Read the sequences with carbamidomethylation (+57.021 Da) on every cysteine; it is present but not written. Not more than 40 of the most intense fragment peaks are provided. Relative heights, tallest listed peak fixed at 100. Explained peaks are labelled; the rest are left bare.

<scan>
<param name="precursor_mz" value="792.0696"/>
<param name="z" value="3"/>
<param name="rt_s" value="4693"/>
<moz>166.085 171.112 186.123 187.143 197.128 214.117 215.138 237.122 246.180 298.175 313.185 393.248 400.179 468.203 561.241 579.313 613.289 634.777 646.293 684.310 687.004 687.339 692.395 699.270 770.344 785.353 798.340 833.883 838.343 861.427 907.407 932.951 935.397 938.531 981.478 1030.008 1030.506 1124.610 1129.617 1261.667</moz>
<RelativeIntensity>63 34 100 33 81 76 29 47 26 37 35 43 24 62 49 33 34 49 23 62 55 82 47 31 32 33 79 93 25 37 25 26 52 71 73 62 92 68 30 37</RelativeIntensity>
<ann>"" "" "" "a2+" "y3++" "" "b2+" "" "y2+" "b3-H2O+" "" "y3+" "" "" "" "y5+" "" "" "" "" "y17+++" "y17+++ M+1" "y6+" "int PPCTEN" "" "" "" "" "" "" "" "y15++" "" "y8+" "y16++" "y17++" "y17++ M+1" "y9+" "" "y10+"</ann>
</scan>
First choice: LTTPPCTENVHWFVLADFVK
Confidence: very high, 99%
Competing matches: none
Chemical formula: C111H164N26O30S
Calculated mass: 2373.1827 Da
Precursor mass error: +1.8 ppm
Intensity explained: 47%
Backbone bonds with an ion: 11 of 19
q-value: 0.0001
Protein's organism: Homo sapiens
Precursor neutral mass: 2373.187 Da
Termini: one end was not made by the enzyme
Order not shown by the fragments: L1-T2, C6-V10, F13-V14, A16-D17, V19-K20

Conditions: Source organism: Homo sapiens. The sample: material: saliva. Digestion enzyme: trypsin. The fragmentation method was HCD, and the measurements were made on Q Exactive.